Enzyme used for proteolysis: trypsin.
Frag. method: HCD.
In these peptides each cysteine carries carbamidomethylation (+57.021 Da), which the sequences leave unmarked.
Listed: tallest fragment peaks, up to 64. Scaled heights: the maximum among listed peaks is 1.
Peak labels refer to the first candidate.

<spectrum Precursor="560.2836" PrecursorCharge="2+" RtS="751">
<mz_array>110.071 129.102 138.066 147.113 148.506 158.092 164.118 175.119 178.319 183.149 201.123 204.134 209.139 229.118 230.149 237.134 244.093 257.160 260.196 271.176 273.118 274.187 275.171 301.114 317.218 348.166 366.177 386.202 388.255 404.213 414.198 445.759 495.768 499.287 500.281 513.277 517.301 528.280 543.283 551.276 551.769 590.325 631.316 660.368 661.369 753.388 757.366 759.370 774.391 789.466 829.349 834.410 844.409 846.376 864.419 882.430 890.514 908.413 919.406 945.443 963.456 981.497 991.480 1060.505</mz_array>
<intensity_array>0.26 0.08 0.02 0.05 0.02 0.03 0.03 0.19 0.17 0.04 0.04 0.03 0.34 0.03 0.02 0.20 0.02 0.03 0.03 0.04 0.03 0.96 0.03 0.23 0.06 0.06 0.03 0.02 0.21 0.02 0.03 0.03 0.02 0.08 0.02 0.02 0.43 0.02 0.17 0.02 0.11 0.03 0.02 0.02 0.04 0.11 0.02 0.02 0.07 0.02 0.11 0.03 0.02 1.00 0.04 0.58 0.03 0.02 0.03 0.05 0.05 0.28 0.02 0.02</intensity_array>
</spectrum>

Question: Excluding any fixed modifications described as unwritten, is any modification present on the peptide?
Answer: None.

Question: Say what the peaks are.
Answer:
175.119: y1 +R
274.187: y2 +V
834.410: y7
963.456: y8 +E
513.277: b4
366.177: b6++ +MS
846.376: b7 +D
945.443: b8 +V
158.092: y1-NH3
257.160: y2-NH3
829.349: b7-NH3
551.276: p-H2O++
551.769: p-NH3++

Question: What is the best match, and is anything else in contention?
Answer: REVQMSDVR [high, 99%]

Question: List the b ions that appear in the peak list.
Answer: b4, b6, b7 and b8.

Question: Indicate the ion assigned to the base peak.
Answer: m/z 846.376 = b7; the first 7 residues (REVQMSD), charge 1+.

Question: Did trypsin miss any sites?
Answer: Yes, 1; the enzyme did not cut after R1.

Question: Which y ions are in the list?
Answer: y1, y2, y7 and y8.